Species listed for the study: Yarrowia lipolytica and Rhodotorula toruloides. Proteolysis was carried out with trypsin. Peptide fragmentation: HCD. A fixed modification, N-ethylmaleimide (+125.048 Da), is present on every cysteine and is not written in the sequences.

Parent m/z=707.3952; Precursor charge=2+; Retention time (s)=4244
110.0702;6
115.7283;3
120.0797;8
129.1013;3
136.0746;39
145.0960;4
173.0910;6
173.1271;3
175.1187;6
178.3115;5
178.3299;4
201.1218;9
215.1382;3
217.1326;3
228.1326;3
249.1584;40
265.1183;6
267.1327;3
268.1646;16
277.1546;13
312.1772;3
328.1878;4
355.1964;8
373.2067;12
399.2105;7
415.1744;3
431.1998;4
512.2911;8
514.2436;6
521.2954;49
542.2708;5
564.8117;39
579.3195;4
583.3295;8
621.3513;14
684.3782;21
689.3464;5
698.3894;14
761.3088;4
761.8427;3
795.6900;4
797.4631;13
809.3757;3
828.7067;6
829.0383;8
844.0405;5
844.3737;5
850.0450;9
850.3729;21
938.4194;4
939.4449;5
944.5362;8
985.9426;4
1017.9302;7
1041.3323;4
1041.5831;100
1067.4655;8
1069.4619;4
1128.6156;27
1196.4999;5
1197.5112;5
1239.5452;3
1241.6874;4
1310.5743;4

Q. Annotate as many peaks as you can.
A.
ion	m/z
y1 +R	175.12
y2 +H	312.18
y3 +S	399.21
y4 +L	512.29
y5 +A	583.33
y6 +T	684.38
y7 +L	797.46
y8 +F	944.54
y9 +P	1041.58
y9++	521.30
y10 +S	1128.62
y10++	564.81
y11 +L	1241.69
y11++	621.35
b2 +AT	173.09
b4 +LS	373.21
b3-H2O	268.16
b4-H2O	355.20
a2	145.10
precursor-H2O++	698.39
int. LS-CO	173.13
int. LS	201.12
int. TL	215.14
imm(H)	110.07
imm(F)	120.08

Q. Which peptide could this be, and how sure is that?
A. ATLSPFLTALSHR (0.99)

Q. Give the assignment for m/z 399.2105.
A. The m/z 399.2105 peak is y3, meaning the last 3 residues (SHR), charge 1+.

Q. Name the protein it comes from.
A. FGENESH: predicted gene_2.654 protein (FGENESH: predicted gene_2.654, A0A0K3C7E4, Rhodotorula toruloides), residues 684 to 696; it is shared, with other genes numbering 2.

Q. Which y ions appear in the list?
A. y1, y2, y3, y4, y5, y6, y7, y8, y9, y10 and y11.

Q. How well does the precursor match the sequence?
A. Referenced to the computed m/z of 707.3961, the error is -1.2 ppm.